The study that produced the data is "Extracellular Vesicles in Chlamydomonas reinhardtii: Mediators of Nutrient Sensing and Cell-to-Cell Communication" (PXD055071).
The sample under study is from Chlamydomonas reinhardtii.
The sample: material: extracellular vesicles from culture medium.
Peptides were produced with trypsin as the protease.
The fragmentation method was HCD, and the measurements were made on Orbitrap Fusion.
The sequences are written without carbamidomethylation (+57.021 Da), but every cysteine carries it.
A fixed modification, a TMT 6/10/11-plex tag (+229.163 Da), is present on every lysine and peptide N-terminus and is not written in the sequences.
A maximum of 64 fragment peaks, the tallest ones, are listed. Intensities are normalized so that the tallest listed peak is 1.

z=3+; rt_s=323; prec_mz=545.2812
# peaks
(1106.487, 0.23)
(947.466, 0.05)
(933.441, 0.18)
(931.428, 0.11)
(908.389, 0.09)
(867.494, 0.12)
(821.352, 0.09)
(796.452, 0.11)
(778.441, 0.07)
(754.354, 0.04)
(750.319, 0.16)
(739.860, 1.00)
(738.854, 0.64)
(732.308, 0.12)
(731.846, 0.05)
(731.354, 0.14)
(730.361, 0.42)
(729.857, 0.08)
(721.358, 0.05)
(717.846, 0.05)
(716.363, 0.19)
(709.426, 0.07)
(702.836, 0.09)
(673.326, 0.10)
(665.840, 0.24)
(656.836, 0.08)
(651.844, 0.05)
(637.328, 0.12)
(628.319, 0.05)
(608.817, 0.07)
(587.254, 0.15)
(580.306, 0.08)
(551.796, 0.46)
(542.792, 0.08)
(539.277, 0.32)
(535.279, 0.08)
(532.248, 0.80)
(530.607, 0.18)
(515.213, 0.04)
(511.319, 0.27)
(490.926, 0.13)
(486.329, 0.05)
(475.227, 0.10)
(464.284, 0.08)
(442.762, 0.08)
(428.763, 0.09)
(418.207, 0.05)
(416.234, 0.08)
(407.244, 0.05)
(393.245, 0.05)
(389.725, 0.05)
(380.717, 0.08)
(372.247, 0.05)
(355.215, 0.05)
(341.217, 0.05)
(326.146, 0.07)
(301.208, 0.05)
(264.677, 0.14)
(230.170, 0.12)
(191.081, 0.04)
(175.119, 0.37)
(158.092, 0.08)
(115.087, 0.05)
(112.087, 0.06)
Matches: {"AARPTSAW(+31.99)GGGGER": "highly likely"}
Mods: dioxidation on W8
Formula: C65[13C]4H109N22[15N]O23
Calculated monoisotopic mass: 1632.8171 Da
Matched intensity: 56%
Backbone bonds with an ion: 12 of 13
Protein match: Ion transport domain-containing protein (CHLRE_10g434600v5, A0A2K3DA34)
Protein positions: 1129-1142
Taxon: Chlamydomonas reinhardtii
Order taken from the database: P4-T5
Peak annotations:
112.087  immonium R-NH3
158.092  y1-NH3
175.119  y1
230.170  whole tag
264.677  b3++
301.208  b1
355.215  b5-NH3++
372.247  b2
407.244  b6++
418.207  y4
442.762  b7++
475.227  y5
511.319  b3-NH3
532.248  y6
539.277  precursor-H2O+++
542.792  b8-H2O++
551.796  b8++
580.306  b9++
608.817  b10++
628.319  b11-H2O++
637.328  b11++
656.836  b12-H2O++
665.840  b12++
709.426  b5-NH3
721.358  b13-H2O++
730.361  b13++
732.308  y7-H2O
750.319  y7
796.452  b6-NH3
821.352  y8
867.494  b7-NH3
908.389  y9
1106.487  y11